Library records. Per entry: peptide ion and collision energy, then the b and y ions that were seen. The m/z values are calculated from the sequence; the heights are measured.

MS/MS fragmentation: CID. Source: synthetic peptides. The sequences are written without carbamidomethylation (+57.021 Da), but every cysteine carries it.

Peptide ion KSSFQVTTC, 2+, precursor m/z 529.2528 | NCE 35
    Mz 179.048 Int 0.32 y1
    Mz 225.621 Int 0.15 b4²⁺
    Mz 280.096 Int 49.90 y2
    Mz 289.650 Int 0.21 b5²⁺
    Mz 303.166 Int 1.39 b3
    Mz 339.184 Int 0.40 b6²⁺
    Mz 381.144 Int 50.63 y3
    Mz 450.235 Int 13.44 b4
    Mz 480.212 Int 26.29 y4
    Mz 578.293 Int 31.13 b5
    Mz 608.271 Int 12.92 y5
    Mz 677.362 Int 100.00 b6
    Mz 755.339 Int 3.51 y6
    Mz 778.409 Int 68.80 b7
    Mz 842.371 Int 2.62 y7
    Mz 879.457 Int 69.58 b8
    Mz 929.403 Int 0.98 y8

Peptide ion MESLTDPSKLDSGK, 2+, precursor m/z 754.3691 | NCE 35
    Mz 261.090 Int 6.63 b2
    Mz 291.166 Int 15.72 y3
    Mz 348.122 Int 8.70 b3
    Mz 406.193 Int 4.56 y4
    Mz 416.232 Int 3.25 y8²⁺
    Mz 461.206 Int 2.51 b4
    Mz 473.746 Int 1.63 y9²⁺
    Mz 495.234 Int 0.82 b9²⁺
    Mz 519.277 Int 5.96 y5
    Mz 524.269 Int 4.16 y10²⁺
    Mz 551.776 Int 0.14 b10²⁺
    Mz 562.254 Int 2.83 b5
    Mz 580.812 Int 6.45 y11²⁺
    Mz 609.290 Int 0.33 b11²⁺
    Mz 624.328 Int 38.16 y12²⁺
    Mz 647.372 Int 2.84 y6
    Mz 652.806 Int 0.35 b12²⁺
    Mz 677.281 Int 14.71 b6
    Mz 681.316 Int 0.95 b13²⁺
    Mz 688.849 Int 10.09 y13²⁺
    Mz 734.404 Int 3.06 y7
    Mz 774.334 Int 0.24 b7
    Mz 831.457 Int 100.00 y8
    Mz 861.366 Int 1.01 b8
    Mz 946.484 Int 26.71 y9
    Mz 989.461 Int 1.67 b9
    Mz 1047.532 Int 37.45 y10
    Mz 1102.545 Int 5.14 b10
    Mz 1160.616 Int 4.95 y11
    Mz 1217.572 Int 29.05 b11
    Mz 1247.648 Int 11.79 y12
    Mz 1304.604 Int 3.10 b12
    Mz 1361.625 Int 2.74 b13
    Mz 1376.690 Int 1.17 y13

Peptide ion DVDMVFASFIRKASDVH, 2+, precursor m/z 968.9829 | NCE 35
    Mz 330.130 Int 24.80 b3
    Mz 370.172 Int 5.35 y3
    Mz 457.204 Int 11.71 y4
    Mz 461.170 Int 18.24 b4
    Mz 463.264 Int 10.56 y8²⁺
    Mz 528.241 Int 17.08 y5
    Mz 536.799 Int 1.80 y9²⁺
    Mz 560.238 Int 18.05 b5
    Mz 580.315 Int 3.45 y10²⁺
    Mz 641.318 Int 2.10 b11²⁺
    Mz 656.336 Int 13.38 y6
    Mz 689.367 Int 10.92 y12²⁺
    Mz 705.366 Int 1.57 b12²⁺
    Mz 707.307 Int 15.36 b6
    Mz 738.902 Int 4.90 y13²⁺
    Mz 740.884 Int 3.67 b13²⁺
    Mz 778.344 Int 16.72 b7
    Mz 784.401 Int 9.63 b14²⁺
    Mz 804.422 Int 81.98 y14²⁺
    Mz 812.437 Int 37.08 y7
    Mz 841.914 Int 67.09 b15²⁺
    Mz 865.376 Int 7.72 b8
    Mz 891.448 Int 34.18 b16²⁺
    Mz 911.469 Int 63.87 y16²⁺
    Mz 925.521 Int 27.83 y8
    Mz 1012.444 Int 6.18 b9
    Mz 1072.590 Int 18.08 y9
    Mz 1125.529 Int 7.99 b10
    Mz 1159.622 Int 54.25 y10
    Mz 1230.659 Int 40.43 y11
    Mz 1281.630 Int 20.06 b11
    Mz 1377.727 Int 56.01 y12
    Mz 1409.725 Int 20.97 b12
    Mz 1476.796 Int 6.16 y13
    Mz 1480.762 Int 32.79 b13
    Mz 1567.794 Int 13.11 b14
    Mz 1607.836 Int 0.43 y14
    Mz 1682.821 Int 61.43 b15
    Mz 1722.863 Int 18.80 y15
    Mz 1781.889 Int 100.00 b16

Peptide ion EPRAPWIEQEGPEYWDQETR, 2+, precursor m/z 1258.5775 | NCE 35
    Mz 383.204 Int 0.06 b3
    Mz 405.209 Int 0.08 y3
    Mz 454.241 Int 0.13 b4
    Mz 533.268 Int 9.69 y4
    Mz 551.294 Int 0.03 b5
    Mz 647.315 Int 0.02 b11²⁺
    Mz 648.295 Int 0.55 y5
    Mz 705.302 Int 0.04 y11²⁺
    Mz 737.373 Int 0.13 b6
    Mz 769.331 Int 0.01 y12²⁺
    Mz 834.374 Int 0.58 y6
    Mz 850.457 Int 1.46 b7
    Mz 890.395 Int 0.02 y14²⁺
    Mz 979.500 Int 1.28 b8
    Mz 983.434 Int 0.04 y15²⁺
    Mz 992.447 Int 0.06 b16²⁺
    Mz 997.437 Int 4.28 y7
    Mz 1031.961 Int 0.49 y16²⁺
    Mz 1056.477 Int 0.02 b17²⁺
    Mz 1067.479 Int 0.30 y17²⁺
    Mz 1107.558 Int 2.13 b9
    Mz 1120.998 Int 0.07 b18²⁺
    Mz 1126.480 Int 0.13 y8
    Mz 1145.530 Int 10.70 y18²⁺
    Mz 1194.056 Int 100.00 y19²⁺
    Mz 1223.533 Int 1.06 y9
    Mz 1236.601 Int 1.78 b10
    Mz 1280.554 Int 8.31 y10
    Mz 1293.622 Int 0.33 b11
    Mz 1390.675 Int 0.87 b12
    Mz 1409.597 Int 0.64 y11
    Mz 1519.718 Int 1.66 b13
    Mz 1537.655 Int 2.81 y12
    Mz 1666.698 Int 0.84 y13
    Mz 1682.781 Int 0.20 b14
    Mz 1779.782 Int 0.42 y14
    Mz 1868.860 Int 0.32 b15
    Mz 1965.861 Int 7.95 y15
    Mz 1983.887 Int 3.81 b16

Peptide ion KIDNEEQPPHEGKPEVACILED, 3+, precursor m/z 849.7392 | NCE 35
    Mz 242.186 Int 0.27 b2
    Mz 263.087 Int 1.61 y2
    Mz 357.213 Int 6.60 b3
    Mz 365.174 Int 0.30 b6²⁺
    Mz 376.171 Int 6.79 y3
    Mz 429.204 Int 1.22 b7²⁺
    Mz 471.256 Int 2.27 b4
    Mz 489.255 Int 2.61 y4
    Mz 526.256 Int 0.45 b9²⁺
    Mz 587.295 Int 5.65 y10²⁺
    Mz 594.786 Int 10.17 b10²⁺
    Mz 600.299 Int 6.33 b5
    Mz 649.286 Int 5.12 y5
    Mz 659.307 Int 14.29 b11²⁺
    Mz 680.327 Int 1.67 y12²⁺
    Mz 720.323 Int 9.10 y6
    Mz 729.341 Int 14.93 b6
    Mz 748.856 Int 5.88 y13²⁺
    Mz 751.865 Int 31.75 b13²⁺
    Mz 797.383 Int 5.98 y14²⁺
    Mz 800.392 Int 9.27 b14²⁺
    Mz 819.392 Int 3.89 y7
    Mz 857.400 Int 27.77 b7
    Mz 864.913 Int 23.11 b15²⁺
    Mz 909.938 Int 2.29 y16²⁺
    Mz 914.447 Int 45.62 b16²⁺
    Mz 948.434 Int 4.28 y8
    Mz 949.966 Int 41.03 b17²⁺
    Mz 954.453 Int 2.97 b8
    Mz 974.459 Int 5.08 y17²⁺
    Mz 1029.981 Int 40.36 b18²⁺
    Mz 1038.981 Int 2.61 y18²⁺
    Mz 1045.487 Int 12.86 y9
    Mz 1051.505 Int 1.81 b9
    Mz 1086.523 Int 100.00 b19²⁺
    Mz 1096.002 Int 9.08 y19²⁺
    Mz 1143.065 Int 79.96 b20²⁺
    Mz 1153.516 Int 19.82 y20²⁺
    Mz 1173.582 Int 1.27 y10
    Mz 1188.564 Int 3.59 b10
    Mz 1207.586 Int 3.19 b21²⁺
    Mz 1210.058 Int 19.53 y21²⁺
    Mz 1230.604 Int 6.87 y11
    Mz 1317.607 Int 4.89 b11
    Mz 1359.646 Int 2.83 y12
    Mz 1374.628 Int 1.28 b12
    Mz 1496.705 Int 1.18 y13
    Mz 1502.723 Int 0.68 b13
    Mz 1593.758 Int 0.43 y14
    Mz 1690.811 Int 0.92 y15
    Mz 1728.819 Int 0.03 b15
    Mz 1818.869 Int 0.26 y16
    Mz 1827.887 Int 0.05 b16